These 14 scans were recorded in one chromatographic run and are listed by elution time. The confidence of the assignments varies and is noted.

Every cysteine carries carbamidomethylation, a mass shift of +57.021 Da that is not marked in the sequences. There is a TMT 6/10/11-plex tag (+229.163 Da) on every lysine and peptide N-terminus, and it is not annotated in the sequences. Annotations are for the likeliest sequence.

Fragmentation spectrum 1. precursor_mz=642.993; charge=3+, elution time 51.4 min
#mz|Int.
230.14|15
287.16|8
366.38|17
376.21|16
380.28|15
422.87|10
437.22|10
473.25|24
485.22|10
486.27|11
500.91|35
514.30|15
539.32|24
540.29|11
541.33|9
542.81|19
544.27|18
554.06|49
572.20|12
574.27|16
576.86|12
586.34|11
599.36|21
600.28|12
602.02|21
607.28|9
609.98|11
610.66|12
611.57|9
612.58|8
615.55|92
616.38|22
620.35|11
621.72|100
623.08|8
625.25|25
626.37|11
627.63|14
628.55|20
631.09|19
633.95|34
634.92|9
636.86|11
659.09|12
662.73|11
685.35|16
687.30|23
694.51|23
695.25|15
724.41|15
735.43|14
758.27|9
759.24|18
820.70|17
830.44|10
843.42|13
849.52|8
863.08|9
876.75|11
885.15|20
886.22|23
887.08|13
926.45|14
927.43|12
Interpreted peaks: 376.21 -> y1 +K, 539.32 -> y2 +Y, 724.41 -> y4 +NA, 926.45 -> y6 +SD, 759.24 -> b4, 380.28 -> b4^2, 500.91 -> b6^2 +IQ, 544.27 -> b7^2 +S, 602.02 -> b8^2 +D, 659.09 -> b9^2 +N, 694.51 -> b10^2 +A, 636.86 -> parent-H2O^3, 540.29 -> y2 iso1
Peptide matches:
* NM(ox)MHIQSDNAYK at M+1 (tentative, 60%)
* NMM(ox)HIQSDNAYK at M+1 (tentative, 40%)
Localization is not certain.
Protein: Nebulin (Neb, A0A571BF58)

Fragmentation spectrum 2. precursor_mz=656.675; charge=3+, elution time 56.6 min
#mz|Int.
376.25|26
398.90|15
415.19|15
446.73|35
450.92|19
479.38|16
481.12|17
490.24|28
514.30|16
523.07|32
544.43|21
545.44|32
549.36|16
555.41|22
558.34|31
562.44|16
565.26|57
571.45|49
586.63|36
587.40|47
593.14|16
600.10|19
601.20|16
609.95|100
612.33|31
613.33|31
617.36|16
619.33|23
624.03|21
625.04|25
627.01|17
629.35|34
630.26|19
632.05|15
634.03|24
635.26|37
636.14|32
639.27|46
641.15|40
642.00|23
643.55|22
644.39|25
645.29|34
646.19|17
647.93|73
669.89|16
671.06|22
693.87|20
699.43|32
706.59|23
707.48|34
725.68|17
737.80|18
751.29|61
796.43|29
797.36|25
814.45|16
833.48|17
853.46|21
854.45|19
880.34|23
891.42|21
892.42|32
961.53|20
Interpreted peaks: 555.41 -> y5, 612.33 -> y6 +G, 796.43 -> y8 +P(ox)A, 398.90 -> y8^2, 853.46 -> y9 +G, 635.26 -> y14^2, 450.92 -> b7^2, 479.38 -> b8^2 +G, 523.07 -> b9^2 +S, 558.34 -> b10^2 +A, 586.63 -> b11^2 +G, 707.48 -> b14^2 +P(ox)AG, 415.19 -> b6^2 or a2, 643.55 -> b12^2 or b4
Peptide matches:
* RGSP(ox)GEAGSAGP(ox)AGPP(ox)GLR (speculative, 20%)
* RGSP(ox)GEAGSAGPAGP(ox)P(ox)GLR (speculative, 20%)
Localization is not certain.

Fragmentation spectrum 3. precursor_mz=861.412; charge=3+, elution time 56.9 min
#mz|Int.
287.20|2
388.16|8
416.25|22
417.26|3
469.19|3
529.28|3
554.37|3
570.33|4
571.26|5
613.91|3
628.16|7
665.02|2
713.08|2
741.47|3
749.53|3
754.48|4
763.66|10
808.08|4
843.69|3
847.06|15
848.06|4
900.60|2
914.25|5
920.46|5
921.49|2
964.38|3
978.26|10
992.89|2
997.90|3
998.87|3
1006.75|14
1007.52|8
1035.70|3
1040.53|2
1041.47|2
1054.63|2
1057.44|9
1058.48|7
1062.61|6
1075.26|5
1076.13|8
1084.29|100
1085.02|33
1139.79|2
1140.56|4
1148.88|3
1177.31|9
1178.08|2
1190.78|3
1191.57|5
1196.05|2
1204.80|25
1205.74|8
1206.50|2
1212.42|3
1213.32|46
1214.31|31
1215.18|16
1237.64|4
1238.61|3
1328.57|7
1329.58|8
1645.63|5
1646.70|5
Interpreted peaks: 571.26 -> y5, 1057.44 -> y10, 529.28 -> y10^2, 1328.57 -> y13 +P(ox)GT, 1645.63 -> y16 +P(ox)GF, 1035.70 -> y21^2, 1084.29 -> y22^2 +P, 287.20 -> b1 +G, 416.25 -> b2 +E, 570.33 -> b4 +PG, 469.19 -> b8^2, 713.08 -> b13^2, 763.66 -> b14^2 +T, 978.26 -> b18^2, 1204.80 -> b23^2, 920.46 -> b8-NH3, 1237.64 -> b11-NH3, 388.16 -> a2, 1006.75 -> b19^2 or y20^2, 417.26 -> b2 iso1, 921.49 -> b8-NH3 iso1, 1058.48 -> y10 iso1, 1238.61 -> b11-NH3 iso1, 1646.70 -> y16 iso1
Peptide matches:
* GEPGPGGRP(ox)GFP(ox)GTP(ox)GMQGPP(ox)GER (tentative, 60%)
* GEPGPGGRP(ox)GFP(ox)GTPGM(ox)QGPP(ox)GER (speculative, 5%)
Localization is not certain.

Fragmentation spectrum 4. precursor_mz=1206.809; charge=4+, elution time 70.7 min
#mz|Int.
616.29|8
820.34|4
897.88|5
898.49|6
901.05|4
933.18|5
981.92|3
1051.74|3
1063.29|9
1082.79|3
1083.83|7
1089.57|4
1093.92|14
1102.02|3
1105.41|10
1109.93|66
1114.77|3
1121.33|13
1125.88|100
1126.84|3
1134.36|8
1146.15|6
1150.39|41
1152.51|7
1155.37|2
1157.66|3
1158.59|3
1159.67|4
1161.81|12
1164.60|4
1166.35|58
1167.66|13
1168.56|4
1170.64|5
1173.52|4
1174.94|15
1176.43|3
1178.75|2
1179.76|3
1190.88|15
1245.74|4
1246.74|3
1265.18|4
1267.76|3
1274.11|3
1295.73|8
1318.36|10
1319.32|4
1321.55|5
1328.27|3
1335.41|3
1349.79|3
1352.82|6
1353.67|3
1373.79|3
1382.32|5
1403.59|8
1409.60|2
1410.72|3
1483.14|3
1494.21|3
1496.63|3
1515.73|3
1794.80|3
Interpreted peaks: none made
Peptide matches: unidentified

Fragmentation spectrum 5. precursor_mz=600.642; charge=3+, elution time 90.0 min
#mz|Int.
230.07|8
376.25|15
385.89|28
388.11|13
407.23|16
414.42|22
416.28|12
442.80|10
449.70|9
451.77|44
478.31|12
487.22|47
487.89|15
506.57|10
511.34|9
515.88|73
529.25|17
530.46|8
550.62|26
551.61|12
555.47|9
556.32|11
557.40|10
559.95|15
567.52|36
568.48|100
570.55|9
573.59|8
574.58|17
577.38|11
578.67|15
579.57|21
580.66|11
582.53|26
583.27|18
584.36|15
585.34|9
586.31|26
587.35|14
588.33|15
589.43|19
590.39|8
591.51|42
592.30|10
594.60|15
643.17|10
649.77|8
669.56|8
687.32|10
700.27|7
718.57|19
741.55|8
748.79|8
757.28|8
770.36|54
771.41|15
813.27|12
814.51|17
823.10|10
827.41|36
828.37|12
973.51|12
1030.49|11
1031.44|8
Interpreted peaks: 529.25 -> y5, 586.31 -> y6 +G, 770.36 -> y8 +PS, 385.89 -> y8^2, 827.41 -> y9 +G, 414.42 -> y9^2, 449.70 -> y10^2 +A, 757.28 -> y17^2, 388.11 -> b2 +GT, 687.32 -> b5 +P(ox)GE, 451.77 -> b8^2 +SGA, 973.51 -> b9 +A, 487.22 -> b9^2, 1030.49 -> b10 +G, 515.88 -> b10^2, 741.55 -> b15^2, 813.27 -> b7-H2O or b17^2, 771.41 -> y8 iso1, 828.37 -> y9 iso1, 1031.44 -> b10 iso1
Peptide matches:
* GTP(ox)GESGAAGPSGPIGSR (speculative, 35%)

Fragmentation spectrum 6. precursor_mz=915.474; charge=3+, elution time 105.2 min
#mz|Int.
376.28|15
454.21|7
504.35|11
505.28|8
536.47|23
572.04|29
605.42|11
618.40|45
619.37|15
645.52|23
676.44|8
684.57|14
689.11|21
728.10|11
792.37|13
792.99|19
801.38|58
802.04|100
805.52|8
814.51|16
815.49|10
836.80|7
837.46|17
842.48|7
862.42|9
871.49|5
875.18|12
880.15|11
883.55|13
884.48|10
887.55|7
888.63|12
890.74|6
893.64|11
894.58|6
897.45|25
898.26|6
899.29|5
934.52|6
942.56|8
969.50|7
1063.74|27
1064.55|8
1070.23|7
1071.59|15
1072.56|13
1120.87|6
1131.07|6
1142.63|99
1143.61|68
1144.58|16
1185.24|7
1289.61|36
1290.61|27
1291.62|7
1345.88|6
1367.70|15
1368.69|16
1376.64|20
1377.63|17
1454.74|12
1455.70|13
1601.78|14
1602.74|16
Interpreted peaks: 376.28 -> y1 +K, 504.35 -> y2 +Q, 605.42 -> y3 +T, 676.44 -> y4 +A, 805.52 -> y5 +E, 934.52 -> y6 +E, 1289.61 -> y9 +PEE, 645.52 -> y9^2, 1376.64 -> y10 +S, 689.11 -> y10^2, 1601.78 -> y13 +PGA, 801.38 -> y13^2, 836.80 -> y14^2 +A, 1063.74 -> y18^2, 618.40 -> b4, 814.51 -> b6 +PV, 942.56 -> b7 +Q, 1071.59 -> b8 +E, 536.47 -> b8^2, 1142.63 -> b9 +A, 572.04 -> b9^2, 1367.70 -> b12 +PGA, 684.57 -> b12^2, 1454.74 -> b13 +S, 728.10 -> b13^2, 1070.23 -> b19^2, 792.37 -> y13-H2O^2, 619.37 -> b4 iso1, 815.49 -> b6 iso1, 1143.61 -> b9 iso1, 1290.61 -> y9 iso1, 1368.69 -> b12 iso1, 1377.63 -> y10 iso1, 1455.70 -> b13 iso1, 1602.74 -> y13 iso1
Peptide matches:
* TSSIPVQEAPGASPEEEEATQK at M+1 (firm, 99%)
Modifications: only the fixed ones | Chemical formula: C111[13C]8H193N27[15N]2O44 | Protein: Uncharacterized protein C6orf132 homolog (Q91Z58)

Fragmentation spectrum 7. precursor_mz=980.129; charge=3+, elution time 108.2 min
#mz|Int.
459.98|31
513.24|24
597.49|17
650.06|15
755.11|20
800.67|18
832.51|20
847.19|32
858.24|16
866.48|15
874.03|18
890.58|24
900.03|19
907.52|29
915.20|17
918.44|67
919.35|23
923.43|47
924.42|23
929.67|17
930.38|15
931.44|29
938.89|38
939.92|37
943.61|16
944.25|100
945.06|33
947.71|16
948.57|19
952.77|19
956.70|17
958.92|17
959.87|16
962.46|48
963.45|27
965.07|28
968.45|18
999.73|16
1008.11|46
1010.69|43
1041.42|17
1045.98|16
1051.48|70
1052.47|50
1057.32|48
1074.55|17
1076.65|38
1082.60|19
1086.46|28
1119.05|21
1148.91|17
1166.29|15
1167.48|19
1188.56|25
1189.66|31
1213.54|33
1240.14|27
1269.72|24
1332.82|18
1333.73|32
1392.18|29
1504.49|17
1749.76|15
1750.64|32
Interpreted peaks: 513.24 -> y4, 755.11 -> y6 +LE, 923.43 -> y8 +PA, 1051.48 -> y10 +AG, 1188.56 -> y11 +H, 1010.69 -> y20^2, 1045.98 -> y21^2 +A, 1074.55 -> y22^2 +G, 847.19 -> b6, 918.44 -> b7 +A, 1086.46 -> b9 +PA, 1749.76 -> b16, 944.25 -> b17^2 +H, 1008.11 -> b19^2 +AG, 1148.91 -> b22^2 +PAL, 1269.72 -> b24^2 +EL, 1333.73 -> b25^2 +Q, 866.48 -> b16-H2O^2, 919.35 -> b7 iso1, 924.42 -> y8 iso1, 1052.47 -> y10 iso1
Peptide matches:
* DDIGCGAPACSACGGAHAGPALELQPR at M+1 (firm, 99%)
Modifications: only the fixed ones | Chemical formula: C117[13C]4H194N37[15N]O41S3 | Protein: Exosome complex exonuclease RRP44 (Dis3, Q9CSH3)

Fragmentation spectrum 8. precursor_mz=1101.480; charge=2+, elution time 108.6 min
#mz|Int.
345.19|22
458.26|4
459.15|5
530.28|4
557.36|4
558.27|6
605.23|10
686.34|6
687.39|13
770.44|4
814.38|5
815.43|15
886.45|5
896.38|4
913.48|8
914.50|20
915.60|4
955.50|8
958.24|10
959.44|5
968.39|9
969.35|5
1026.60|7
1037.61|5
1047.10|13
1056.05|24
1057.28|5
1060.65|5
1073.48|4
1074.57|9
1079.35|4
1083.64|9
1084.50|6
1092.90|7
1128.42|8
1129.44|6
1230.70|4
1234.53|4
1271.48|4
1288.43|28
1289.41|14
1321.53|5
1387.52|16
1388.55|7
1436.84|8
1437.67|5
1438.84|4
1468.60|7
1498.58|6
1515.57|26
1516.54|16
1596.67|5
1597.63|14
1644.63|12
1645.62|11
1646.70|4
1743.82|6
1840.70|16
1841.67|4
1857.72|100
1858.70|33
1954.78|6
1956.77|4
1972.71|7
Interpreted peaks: 605.23 -> y5, 968.39 -> y8 +SFE, 1128.42 -> y9 +C, 1288.43 -> y10 +C, 1387.52 -> y11 +V, 1515.57 -> y12 +Q, 1644.63 -> y13 +E, 1743.82 -> y14 +V, 1857.72 -> y15 +N, 345.19 -> b1 +N(deam), 459.15 -> b2 +N, 558.27 -> b3 +V, 687.39 -> b4 +E, 815.43 -> b5 +Q, 914.50 -> b6 +V, 1074.57 -> b7 +C, 1234.53 -> b8 +C, 1321.53 -> b9 +S, 1468.60 -> b10 +F, 1597.63 -> b11 +E, 1956.77 -> b14 +CQA, 1271.48 -> y10-NH3, 1498.58 -> y12-NH3, 1840.70 -> y15-NH3, 896.38 -> b6-H2O, 530.28 -> a3, 886.45 -> a6, 915.60 -> b6 iso1, 969.35 -> y8 iso1, 1129.44 -> y9 iso1, 1289.41 -> y10 iso1, 1388.55 -> y11 iso1, 1516.54 -> y12 iso1, 1645.62 -> y13 iso1, 1841.67 -> y15-NH3 iso1, 1858.70 -> y15 iso1
Peptide matches:
* N(deam)NVEQVCCSFECQAAR (good, 85%)
* NN(deam)VEQVCCSFECQAAR (speculative, 10%)
Localization is not certain.
Modifications: deamidation on N1 | Chemical formula: C85[13C]4H141N26[15N]O32S3 | Protein: Collagen alpha-1(VI) chain (Col6a1, Q04857)

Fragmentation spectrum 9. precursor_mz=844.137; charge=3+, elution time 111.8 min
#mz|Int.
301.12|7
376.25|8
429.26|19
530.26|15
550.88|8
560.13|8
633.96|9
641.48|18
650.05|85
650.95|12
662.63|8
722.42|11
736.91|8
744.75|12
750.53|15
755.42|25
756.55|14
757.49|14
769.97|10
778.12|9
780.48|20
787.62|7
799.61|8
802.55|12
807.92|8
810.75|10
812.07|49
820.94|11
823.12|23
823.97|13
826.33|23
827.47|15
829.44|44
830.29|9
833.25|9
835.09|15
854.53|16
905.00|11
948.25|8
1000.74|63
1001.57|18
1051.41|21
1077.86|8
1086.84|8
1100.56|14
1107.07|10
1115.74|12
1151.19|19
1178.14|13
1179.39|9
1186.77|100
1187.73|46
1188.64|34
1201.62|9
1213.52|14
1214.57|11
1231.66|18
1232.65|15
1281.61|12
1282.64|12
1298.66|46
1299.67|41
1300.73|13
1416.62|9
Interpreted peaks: 376.25 -> y1 +K, 722.42 -> y4 +QMS, 1201.62 -> y8, 1298.66 -> y9 +P, 650.05 -> y9^2, 1000.74 -> y15^2, 1051.41 -> y16^2 +T, 301.12 -> b1 +A, 429.26 -> b2 +Q, 530.26 -> b3 +T, 755.42 -> b5 +PQ, 854.53 -> b6 +V, 1231.66 -> b9 +YTI, 1077.86 -> b17^2, 829.44 -> y12-H2O^2, 1100.56 -> b8-H2O, 756.55 -> b5 iso1, 1232.65 -> b9 iso1, 1299.67 -> y9 iso1
Peptide matches:
* AQTPQVYTIPPPREQMSK at M+1 (firm, 99%)
Modifications: only the fixed ones | Chemical formula: C107[13C]8H187N27[15N]2O32S

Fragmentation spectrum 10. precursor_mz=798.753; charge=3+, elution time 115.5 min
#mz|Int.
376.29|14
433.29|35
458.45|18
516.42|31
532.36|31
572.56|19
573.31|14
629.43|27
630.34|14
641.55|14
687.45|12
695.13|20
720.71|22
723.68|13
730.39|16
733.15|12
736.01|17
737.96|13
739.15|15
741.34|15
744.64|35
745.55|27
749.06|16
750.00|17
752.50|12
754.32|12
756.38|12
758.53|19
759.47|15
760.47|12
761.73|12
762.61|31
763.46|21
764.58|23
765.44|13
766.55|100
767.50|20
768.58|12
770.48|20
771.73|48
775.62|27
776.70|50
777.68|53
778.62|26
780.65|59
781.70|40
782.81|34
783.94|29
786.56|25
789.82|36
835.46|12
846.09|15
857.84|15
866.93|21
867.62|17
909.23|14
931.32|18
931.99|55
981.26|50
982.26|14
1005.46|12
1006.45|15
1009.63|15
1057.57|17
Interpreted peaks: 376.29 -> y1 +K, 433.29 -> y2 +G, 532.36 -> y3 +V, 775.62 -> y5 +NE, 1005.46 -> y7 +TE, 516.42 -> b7^2, 629.43 -> b9^2 +LI, 695.13 -> b10^2 +M, 866.93 -> b13^2 +TEN, 981.26 -> b15^2 +EV, 1009.63 -> b16^2 +G
Peptide matches:
* RVNDSDDLIMTENEVGK at M+1 (firm, 99%)
Modifications: only the fixed ones | Chemical formula: C94[13C]8H171N25[15N]2O36S | Protein: Death-inducer obliterator 1 (Dido1, Q8C9B9)

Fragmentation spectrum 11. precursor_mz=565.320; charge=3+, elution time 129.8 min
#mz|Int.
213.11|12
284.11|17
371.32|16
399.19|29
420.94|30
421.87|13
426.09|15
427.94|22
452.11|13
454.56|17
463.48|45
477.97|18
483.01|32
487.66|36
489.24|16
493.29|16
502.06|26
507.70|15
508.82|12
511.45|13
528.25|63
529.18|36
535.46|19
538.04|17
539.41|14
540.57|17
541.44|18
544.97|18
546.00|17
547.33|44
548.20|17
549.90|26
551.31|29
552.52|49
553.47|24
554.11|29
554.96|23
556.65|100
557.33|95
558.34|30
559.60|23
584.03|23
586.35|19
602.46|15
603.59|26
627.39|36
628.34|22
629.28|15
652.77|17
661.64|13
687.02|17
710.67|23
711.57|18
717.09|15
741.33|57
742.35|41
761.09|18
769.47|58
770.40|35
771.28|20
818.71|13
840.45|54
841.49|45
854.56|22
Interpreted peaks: 399.19 -> y3 +HSR, 528.25 -> y4 +E, 627.39 -> y5 +V, 741.33 -> y6 +N, 371.32 -> y6^2, 427.94 -> y7^2 +L, 463.48 -> y8^2 +A, 557.33 -> b3 +TLL, 769.47 -> b5 +PD, 840.45 -> b6 +A, 420.94 -> b6^2, 584.03 -> b9^2 +LNV, 717.09 -> b11^2 +EH, 559.60 -> parent-H2O^3, 558.34 -> b3 iso1, 770.40 -> b5 iso1
Peptide matches:
* TLLPDALNVEHSR (firm, 99%)
Modifications: only the fixed ones | Chemical formula: C71[13C]4H125N20[15N]O23 | Protein: Nebulin (Neb, A0A571BF58)

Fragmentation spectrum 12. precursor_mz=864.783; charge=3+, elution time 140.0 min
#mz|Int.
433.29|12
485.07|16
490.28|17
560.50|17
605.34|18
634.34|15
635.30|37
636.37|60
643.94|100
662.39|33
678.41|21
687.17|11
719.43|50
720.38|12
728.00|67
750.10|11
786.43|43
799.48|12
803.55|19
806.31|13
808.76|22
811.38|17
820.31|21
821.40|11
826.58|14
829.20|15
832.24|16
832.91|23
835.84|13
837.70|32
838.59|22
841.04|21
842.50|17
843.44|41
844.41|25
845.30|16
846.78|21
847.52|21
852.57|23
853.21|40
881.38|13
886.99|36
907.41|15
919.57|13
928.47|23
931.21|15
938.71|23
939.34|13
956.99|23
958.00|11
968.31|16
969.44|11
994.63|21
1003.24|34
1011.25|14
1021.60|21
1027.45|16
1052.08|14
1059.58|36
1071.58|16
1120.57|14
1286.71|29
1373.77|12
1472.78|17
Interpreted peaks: 433.29 -> y2 +GK, 490.28 -> y3 +G, 605.34 -> y4 +N(deam), 662.39 -> y5 +G, 719.43 -> y6 +G, 820.31 -> y7 +T, 907.41 -> y8 +S, 1021.60 -> y9 +N, 1120.57 -> y10 +V, 806.31 -> b6, 1059.58 -> b9 +GPV, 1286.71 -> b11 +NI, 643.94 -> b11^2, 1373.77 -> b12 +S, 1472.78 -> b13 +V, 786.43 -> b14^2 +V, 843.44 -> b15^2 +N, 886.99 -> b16^2 +S, 994.63 -> b19^2 +TGG, 1052.08 -> b20^2 +N(deam), 678.41 -> b12-H2O^2, 728.00 -> b13-H2O^2, 1071.58 -> b21-H2O^2, 720.38 -> y6 iso1, 821.40 -> y7 iso1
Peptide matches:
* LSGDGM(ox)GPVNISVVNSTGGN(deam)GGK (fair, 70%)
* LSGDGMGP(ox)VNISVVNSTGGN(deam)GGK (speculative, 30%)
Localization is not certain.
Protein: Keratin, type II cytoskeletal 7 (Krt7, Q9DCV7)

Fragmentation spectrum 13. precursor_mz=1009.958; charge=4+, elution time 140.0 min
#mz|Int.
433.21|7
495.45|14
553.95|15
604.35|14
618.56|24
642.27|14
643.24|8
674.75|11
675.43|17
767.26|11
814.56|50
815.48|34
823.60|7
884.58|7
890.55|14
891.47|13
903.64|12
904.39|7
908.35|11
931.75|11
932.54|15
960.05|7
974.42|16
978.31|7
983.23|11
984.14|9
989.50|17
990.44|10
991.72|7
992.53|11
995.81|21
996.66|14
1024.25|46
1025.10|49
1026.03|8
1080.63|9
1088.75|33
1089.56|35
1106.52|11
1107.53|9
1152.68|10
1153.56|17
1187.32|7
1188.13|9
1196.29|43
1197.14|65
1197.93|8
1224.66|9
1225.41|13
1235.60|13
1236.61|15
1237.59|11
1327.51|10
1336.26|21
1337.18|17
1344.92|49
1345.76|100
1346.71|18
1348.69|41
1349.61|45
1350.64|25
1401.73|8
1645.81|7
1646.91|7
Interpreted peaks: 433.21 -> y2 +GK, 604.35 -> y4 +GN, 767.26 -> y5 +Y, 903.64 -> y14^2, 1024.25 -> y17^2 +PSG, 1088.75 -> y18^2 +E, 1152.68 -> y19^2 +Q, 1196.29 -> y20^2 +S, 1344.92 -> y23^2 +PTV, 908.35 -> b7, 1106.52 -> b9 +VV, 553.95 -> b9^2, 1235.60 -> b10 +E, 1348.69 -> b11 +L, 1645.81 -> b14 +PTV, 823.60 -> b14^2, 995.81 -> b17^2 +SQE, 1236.61 -> y21-H2O^2, 989.50 -> b8-H2O, 990.44 -> b8-H2O iso1, 1107.53 -> b9 iso1, 1646.91 -> b14 iso1
Peptide matches:
* CSETGGSVVELPTVSQEPSGPSDSETDCM(ox)YGNGK at M+1 (fair, 70%)
* CSETGGSVVELPTVSQEPSGP(ox)SDSETDCMYGNGK at M+1 (speculative, 15%)
Localization is not certain.
Protein: Plasminogen (Plg, P20918)

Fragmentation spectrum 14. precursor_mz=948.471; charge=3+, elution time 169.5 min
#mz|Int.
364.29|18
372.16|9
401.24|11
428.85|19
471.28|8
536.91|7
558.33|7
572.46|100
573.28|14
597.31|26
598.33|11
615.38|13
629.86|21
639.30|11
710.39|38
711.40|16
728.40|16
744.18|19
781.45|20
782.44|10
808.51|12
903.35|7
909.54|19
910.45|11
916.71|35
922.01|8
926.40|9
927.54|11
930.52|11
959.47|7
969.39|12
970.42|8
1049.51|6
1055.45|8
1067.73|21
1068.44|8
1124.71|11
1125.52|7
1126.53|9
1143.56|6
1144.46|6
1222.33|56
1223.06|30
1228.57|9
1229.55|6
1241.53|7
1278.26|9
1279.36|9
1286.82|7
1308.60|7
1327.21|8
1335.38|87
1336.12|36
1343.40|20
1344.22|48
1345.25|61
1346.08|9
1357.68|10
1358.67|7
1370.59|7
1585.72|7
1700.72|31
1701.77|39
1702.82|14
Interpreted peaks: 364.29 -> y6^2, 428.85 -> y7^2 +E, 536.91 -> y9^2 +SE, 1143.56 -> y10 +A, 572.46 -> y10^2, 629.86 -> y11^2 +D, 808.51 -> y14^2 +EVE, 1067.73 -> y18^2, 1222.33 -> y21^2 +PVI, 1279.36 -> y22^2 +N, 401.24 -> b2 +GN, 597.31 -> b4 +PV, 710.39 -> b5 +I, 781.45 -> b6 +A, 909.54 -> b7 +Q, 1228.57 -> b9 +W(kyn)E, 1357.68 -> b10 +E, 1585.72 -> b12 +VE, 1700.72 -> b13 +D, 1335.38 -> b22^2, 639.30 -> y5-NH3, 1055.45 -> y9-NH3, 1126.53 -> y10-NH3, 1241.53 -> y11-NH3, 1370.59 -> y12-NH3, 598.33 -> b4 iso1, 711.40 -> b5 iso1, 782.44 -> b6 iso1, 910.45 -> b7 iso1, 1229.55 -> b9 iso1, 1358.67 -> b10 iso1, 1701.77 -> b13 iso1
Peptide matches:
* GNPVIAQW(kyn)EEVEDASEEAPLRDR (good, 85%)
Modifications: oxidation to kynurenine on W8 | Chemical formula: C118[13C]4H192N33[15N]O44 | Protein: Isoform 2 of Sarcalumenin (Srl, Q7TQ48-1)

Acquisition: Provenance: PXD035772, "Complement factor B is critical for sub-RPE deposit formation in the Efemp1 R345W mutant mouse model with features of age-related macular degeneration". Sample source (organism): Mus musculus. The study tests whether alternative complement pathway factor B (Cfb) is needed for sub-RPE deposit formation in Efemp1 R345W knock-in mice, a model with features of age-related macular degeneration. Eye proteomes from aged mice of different genotypes were compared by TMT11 multiplexed quantitative proteomics. All runs are fractions of one pooled labelled sample. Whole eyes minus lens; reduction, alkylation, ethanol-chloroform precipitation, trypsin digestion, TMT11 labelling, pooled, high-pH reversed-phase fractionation into 12 fractions, SPS-MS3 on Orbitrap Fusion Lumos. Digest: trypsin. The instrument was Orbitrap Fusion Lumos, and the fragmentation method was CID. Fragment tolerance: 0.5 m/z.